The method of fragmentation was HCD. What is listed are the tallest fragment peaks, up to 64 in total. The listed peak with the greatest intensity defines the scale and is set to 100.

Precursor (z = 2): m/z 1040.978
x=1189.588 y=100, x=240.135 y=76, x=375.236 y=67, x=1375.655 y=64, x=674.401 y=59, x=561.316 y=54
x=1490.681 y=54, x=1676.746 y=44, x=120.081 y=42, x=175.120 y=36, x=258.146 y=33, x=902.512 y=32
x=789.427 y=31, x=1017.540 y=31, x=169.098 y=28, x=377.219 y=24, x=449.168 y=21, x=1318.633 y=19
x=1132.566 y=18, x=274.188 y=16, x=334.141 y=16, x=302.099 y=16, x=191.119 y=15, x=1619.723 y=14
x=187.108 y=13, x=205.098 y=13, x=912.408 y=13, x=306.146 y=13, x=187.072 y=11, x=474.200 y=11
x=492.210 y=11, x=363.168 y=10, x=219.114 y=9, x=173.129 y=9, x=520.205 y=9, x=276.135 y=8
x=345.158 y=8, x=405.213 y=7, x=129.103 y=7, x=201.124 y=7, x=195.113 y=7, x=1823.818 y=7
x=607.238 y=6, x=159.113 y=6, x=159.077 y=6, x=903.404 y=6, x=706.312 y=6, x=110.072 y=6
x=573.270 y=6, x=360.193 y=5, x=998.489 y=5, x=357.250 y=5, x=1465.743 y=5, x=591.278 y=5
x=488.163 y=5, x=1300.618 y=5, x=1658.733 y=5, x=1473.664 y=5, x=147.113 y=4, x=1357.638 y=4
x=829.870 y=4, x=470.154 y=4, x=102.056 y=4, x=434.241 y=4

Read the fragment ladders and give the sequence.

Taking the precursor at m/z 1040.978 with its charge of 2+, we get a neutral mass of 2079.941 Da.

y ladder as read from the C-terminus, with water plus a proton (19.018) as the base:
y1 175.120: +156.102 = R
y2 274.188: +99.068 = V
y3 375.236: +101.048 = T
y4 561.316: +186.080 = W
y5 674.401: +113.085 = L/I
y6 789.427: +115.026 = D
y7 902.512: +113.085 = L/I
y8 1017.540: +115.028 = D
y9 1132.566: +115.026 = D
y10 1189.588: +57.022 = G
y11 1318.633: +129.045 = E
y12 1375.655: +57.022 = G
y13 1490.681: +115.026 = D
y14 1619.723: +129.042 = E
y15 1676.746: +57.023 = G
y16 1823.818: +147.072 = F
From: last y ion; to: whole peptide (MH+); difference: 257.13 = a mass that would fit A + W, or E + K, or R + T

The b series goes from the N-terminus, and its starting value is a proton (1.007):
b2 187.108: +186.101 = a mass that would fit S + V
b3 258.146: +71.038 = A
b4 405.213: +147.067 = F
b? 591.278: +186.065 = a mass that would fit W, or A + D, or E + G
b? 706.312: +115.034 = D

Together the steps give <gap 186.101>AFGEDGEGDDLDLWTVR, with each open stretch written as its mass. Any L could be I.

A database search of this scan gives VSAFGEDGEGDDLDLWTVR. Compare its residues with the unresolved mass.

Gap 186.101 -> VS (186.100)
The peptide's calculated mass is 2079.939 Da.

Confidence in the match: confident, 99%
Identified fragments: 175.12 is y1 +R, 274.19 is y2 +V, 375.24 is y3 +T, 561.32 is y4 +W, 674.40 is y5 +L, 789.43 is y6 +D, 902.51 is y7 +L, 1017.54 is y8 +D, 1132.57 is y9 +D, 1189.59 is y10 +G, 1318.63 is y11 +E, 1375.66 is y12 +G, 1490.68 is y13 +D, 1619.72 is y14 +E, 1676.75 is y15 +G, 1823.82 is y16 +F, 912.41 is y16++, 187.11 is b2 +VS, 258.15 is b3 +A, 405.21 is b4 +F, 591.28 is b6 +GE, 706.31 is b7 +D, 1300.62 is y11-H2O, 1357.64 is y12-H2O, 1473.66 is y13-NH3, 1658.73 is y15-H2O, 829.87 is y15-H2O++, 903.40 is y16-H2O++, 169.10 is b2-H2O, 240.14 is b3-H2O, 573.27 is b6-H2O, 159.11 is a2, 377.22 is a4, 159.08 is int. SA, 173.13 is int. TV-CO, 187.07 is int. GE, 191.12 is int. AF-CO, 201.12 is int. TV, 205.10 is int. FG, 219.11 is int. AF, 276.14 is int. AFG, 302.10 is int. GED, 306.15 is int. SAF, 334.14 is int. FGE, 363.17 is int. SAFG, 449.17 is int. FGED, 102.06 is imm. E, 120.08 is imm. F